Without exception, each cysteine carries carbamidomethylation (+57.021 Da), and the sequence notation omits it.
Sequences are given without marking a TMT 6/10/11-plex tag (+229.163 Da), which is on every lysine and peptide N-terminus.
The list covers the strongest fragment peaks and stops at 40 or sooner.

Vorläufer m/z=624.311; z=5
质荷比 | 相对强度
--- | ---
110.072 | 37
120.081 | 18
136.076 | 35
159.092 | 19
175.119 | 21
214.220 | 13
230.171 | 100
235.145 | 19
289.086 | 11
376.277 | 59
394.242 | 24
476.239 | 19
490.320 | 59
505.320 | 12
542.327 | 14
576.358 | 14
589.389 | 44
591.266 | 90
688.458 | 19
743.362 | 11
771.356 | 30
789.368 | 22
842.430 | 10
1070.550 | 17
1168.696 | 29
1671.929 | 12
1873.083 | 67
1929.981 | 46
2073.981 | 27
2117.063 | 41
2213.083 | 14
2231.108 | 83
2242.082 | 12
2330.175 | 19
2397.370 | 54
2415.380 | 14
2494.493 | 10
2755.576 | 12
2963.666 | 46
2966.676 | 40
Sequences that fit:
1) MDDPTVNWSNERYEECKEK (0.90)
Matched intensity: 36% | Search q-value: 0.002 | Protein: Eukaryotic peptide chain release factor GTP-binding subunit ERF3A (GSPT1, P15170) | Protein positions: 222-240 | Protein's organism: Homo sapiens | Precursor neutral mass: 3116.519 Da
Explained peaks:
mz,ion
136.076,immonium Y
159.092,immonium W
230.171,tag ion
376.277,y1
476.239,b2
505.320,y2
591.266,b3
771.356,b5-H2O
789.368,b5
1929.981,y11
2213.083,y13-NH3

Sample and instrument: organism=Homo sapiens. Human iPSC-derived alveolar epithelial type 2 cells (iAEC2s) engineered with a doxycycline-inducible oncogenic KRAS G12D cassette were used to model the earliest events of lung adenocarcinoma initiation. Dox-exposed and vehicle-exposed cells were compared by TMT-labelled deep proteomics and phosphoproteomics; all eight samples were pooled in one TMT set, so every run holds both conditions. The sample: strain: iPSC line with NKX2-1 GFP and SFTPC tdTomato reporters; material: iPSC-derived alveolar epithelial type 2 cells; genotype: doxycycline-inducible KRAS G12D in AAVS1; extract: whole proteome; tmt mix: doxycycline vs vehicle. Protease for the digest: trypsin. Mass spectrometer: Q Exactive HF-X. These are deconvoluted peaks, so an ion of higher charge, the precursor included, can appear at its 1+ m/z.